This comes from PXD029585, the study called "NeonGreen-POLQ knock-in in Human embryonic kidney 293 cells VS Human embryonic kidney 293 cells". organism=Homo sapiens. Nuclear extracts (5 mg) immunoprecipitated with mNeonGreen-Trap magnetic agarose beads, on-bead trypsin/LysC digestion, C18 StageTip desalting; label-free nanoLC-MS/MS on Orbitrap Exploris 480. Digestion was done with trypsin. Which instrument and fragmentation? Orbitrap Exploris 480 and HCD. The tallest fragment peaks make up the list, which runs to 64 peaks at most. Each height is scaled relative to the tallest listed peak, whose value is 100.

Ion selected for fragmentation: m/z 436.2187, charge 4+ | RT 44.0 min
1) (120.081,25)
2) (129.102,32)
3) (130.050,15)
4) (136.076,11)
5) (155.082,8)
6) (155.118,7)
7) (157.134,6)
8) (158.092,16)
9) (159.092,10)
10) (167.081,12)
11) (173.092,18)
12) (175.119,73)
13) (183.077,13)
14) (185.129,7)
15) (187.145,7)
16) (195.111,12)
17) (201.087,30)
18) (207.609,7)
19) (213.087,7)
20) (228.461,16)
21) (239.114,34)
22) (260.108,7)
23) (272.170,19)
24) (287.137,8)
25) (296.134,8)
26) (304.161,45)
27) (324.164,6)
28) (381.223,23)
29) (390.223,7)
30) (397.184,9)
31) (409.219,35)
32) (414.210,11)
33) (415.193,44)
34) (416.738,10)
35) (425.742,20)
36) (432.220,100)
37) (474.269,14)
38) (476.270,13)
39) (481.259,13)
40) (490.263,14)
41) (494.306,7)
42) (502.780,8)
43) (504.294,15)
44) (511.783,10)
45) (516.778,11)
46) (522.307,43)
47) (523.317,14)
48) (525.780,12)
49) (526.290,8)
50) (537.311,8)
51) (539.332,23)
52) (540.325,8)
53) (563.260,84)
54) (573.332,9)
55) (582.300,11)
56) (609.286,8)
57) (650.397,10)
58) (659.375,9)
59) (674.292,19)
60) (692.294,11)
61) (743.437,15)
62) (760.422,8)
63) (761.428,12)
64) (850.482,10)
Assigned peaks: 158.09 is y(1)-NH3, 173.09 is int(EA-CO), 175.12 is y(1), 183.08 is int(EA-H2O), 201.09 is int(EA), 207.61 is y(3)-H2O++, 239.11 is b(2), 260.11 is int(MQ), 287.14 is y(2)-NH3, 296.13 is b(3), 304.16 is y(2), 381.22 is b(7)-H2O++, 390.22 is b(7)++, 409.22 is b(4), 414.21 is y(3)-H2O, 415.19 is y(3)-NH3, 416.74 is b(8)-H2O++, 425.74 is b(8)++, 432.22 is y(3), 481.26 is b(9)-H2O++, 490.26 is b(9)++, 494.31 is a(5), 504.29 is b(5)-H2O, 516.78 is b(10)-H2O++, 522.31 is b(5), 525.78 is b(10)++, 563.26 is y(4), 650.40 is b(6), 674.29 is y(5)-H2O, 761.43 is b(7)-H2O, 850.48 is b(8)
First choice: HTGILKEAEAEMQER (99%)
Mods: none
Formula: C72H120N22O26S
Matched intensity: 66%
Cleavages seen: 13 of 14
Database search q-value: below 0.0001
Neutral mass: 1740.846 Da
Order taken from the database: H1-T2